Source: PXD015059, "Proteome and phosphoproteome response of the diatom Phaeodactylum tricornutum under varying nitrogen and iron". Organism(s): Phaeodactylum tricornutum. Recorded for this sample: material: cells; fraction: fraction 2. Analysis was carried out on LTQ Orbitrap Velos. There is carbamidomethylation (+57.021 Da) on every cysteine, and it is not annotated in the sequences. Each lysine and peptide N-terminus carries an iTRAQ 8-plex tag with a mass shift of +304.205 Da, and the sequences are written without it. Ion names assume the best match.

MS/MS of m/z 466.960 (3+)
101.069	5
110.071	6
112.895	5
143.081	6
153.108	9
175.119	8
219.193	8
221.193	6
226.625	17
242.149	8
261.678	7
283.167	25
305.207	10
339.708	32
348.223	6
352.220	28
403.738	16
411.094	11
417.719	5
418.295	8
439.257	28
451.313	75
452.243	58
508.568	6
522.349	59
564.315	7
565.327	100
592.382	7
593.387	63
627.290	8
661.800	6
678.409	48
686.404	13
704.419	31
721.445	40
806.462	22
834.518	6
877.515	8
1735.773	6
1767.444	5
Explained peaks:
451.313,y1 +K
522.349,y2 +A
261.678,y2++
593.387,y3 +A
721.445,y4 +Q
834.518,y5 +L
452.243,b1 +M[Oxidation]
565.327,b2 +L
678.409,b3 +L
806.462,b4 +Q
704.419,y4-NH3
143.081,int(AA)
242.149,int(LQ)
101.069,imm. Q
305.207,tag ion
Candidates, best first:
1) M[Oxidation]LLQAAK [0.90]
Calculated monoisotopic mass: 1397.8526 Da
Share of listed intensity explained: 65%
Measured neutral mass: 1397.858 Da